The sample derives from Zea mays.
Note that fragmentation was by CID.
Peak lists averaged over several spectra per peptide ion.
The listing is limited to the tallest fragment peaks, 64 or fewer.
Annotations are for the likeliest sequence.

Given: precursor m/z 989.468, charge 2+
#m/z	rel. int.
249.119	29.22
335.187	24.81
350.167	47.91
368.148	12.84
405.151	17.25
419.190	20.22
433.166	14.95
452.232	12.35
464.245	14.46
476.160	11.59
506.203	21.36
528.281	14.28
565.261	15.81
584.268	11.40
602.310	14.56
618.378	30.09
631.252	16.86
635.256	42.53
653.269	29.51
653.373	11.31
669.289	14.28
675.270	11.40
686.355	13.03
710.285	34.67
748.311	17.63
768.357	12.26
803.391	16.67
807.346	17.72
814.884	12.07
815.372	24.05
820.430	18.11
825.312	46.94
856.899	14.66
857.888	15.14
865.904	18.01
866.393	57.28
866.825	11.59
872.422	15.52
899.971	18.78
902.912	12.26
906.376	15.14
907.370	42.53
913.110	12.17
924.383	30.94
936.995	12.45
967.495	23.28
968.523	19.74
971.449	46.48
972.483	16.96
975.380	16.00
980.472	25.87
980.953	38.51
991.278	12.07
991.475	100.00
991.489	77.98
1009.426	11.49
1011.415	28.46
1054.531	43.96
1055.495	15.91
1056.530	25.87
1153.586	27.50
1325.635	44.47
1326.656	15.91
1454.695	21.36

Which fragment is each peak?
y3 +TSK (335.19) | y6 +LGL (618.38) | y8 +SD (820.43) | y9 +F (967.50) | y10 +S (1054.53) | y11 +V (1153.59) | y13 +GD (1325.64) | y14 +E (1454.70) | y16++ +SS (814.88) | b2 +TF (249.12) | b3 +T (350.17) | b6 +SSE (653.27) | b7 +G (710.29) | b8 +D (825.31) | b9 +V (924.38) | b10 +S (1011.42) | y8-NH3 (803.39) | y17-NH3++ (856.90) | b4-H2O (419.19) | b6-H2O (635.26) | b9-H2O (906.38) | precursor-H2O++ (980.47) | precursor-NH3++ (980.95) | TSSE internal (405.15) | y13 13C (1326.66)

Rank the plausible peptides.
1) TFTSSEGDVSFSDLGLTSK [almost certain]